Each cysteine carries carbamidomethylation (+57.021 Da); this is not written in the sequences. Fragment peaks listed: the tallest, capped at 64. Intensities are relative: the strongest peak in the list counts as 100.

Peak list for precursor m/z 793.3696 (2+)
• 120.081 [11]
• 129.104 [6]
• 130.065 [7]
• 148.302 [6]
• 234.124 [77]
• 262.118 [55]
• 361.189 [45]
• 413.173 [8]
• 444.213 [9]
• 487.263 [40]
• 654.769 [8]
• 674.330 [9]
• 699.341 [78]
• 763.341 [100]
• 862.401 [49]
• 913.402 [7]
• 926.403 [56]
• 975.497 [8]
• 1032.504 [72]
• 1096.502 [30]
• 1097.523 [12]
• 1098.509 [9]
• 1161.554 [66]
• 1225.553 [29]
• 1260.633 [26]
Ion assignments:
120.081,immonium F
234.124,a2
262.118,b2
361.189,b3
487.263,y4-CH4SO
699.341,y6-CH4SO
763.341,y6
862.401,y7-CH4SO
926.403,y7
1096.502,y9
1161.554,y10-CH4SO
1225.553,y10
Sequences that fit:
1. NFVEGLYPDTM(ox)QR (probable)
Modified residues: oxidation on M11
Theoretical neutral mass: 1584.7242 Da
Intensity explained: 77%
Bond coverage: 5 of 12
Source protein: Tubulin--tyrosine ligase-like protein 12 (LOC113504841, A0A7E5WS43)
Organism: Trichoplusia ni
Order not shown by the fragments: N1-F2, G5-L6, P8-R13

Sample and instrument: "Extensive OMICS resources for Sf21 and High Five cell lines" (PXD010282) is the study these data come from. Species listed for the study: Spodoptera frugiperda and Trichoplusia ni. Sample details: strain: High Five; material: cells; extract: tryptic peptides, high pH reversed-phase prefractionated; method: MaxQuant Andromeda peak list, HCD FTMS. Digestion enzyme: trypsin. Charge deconvolution was applied to those fragments whose charge was readable.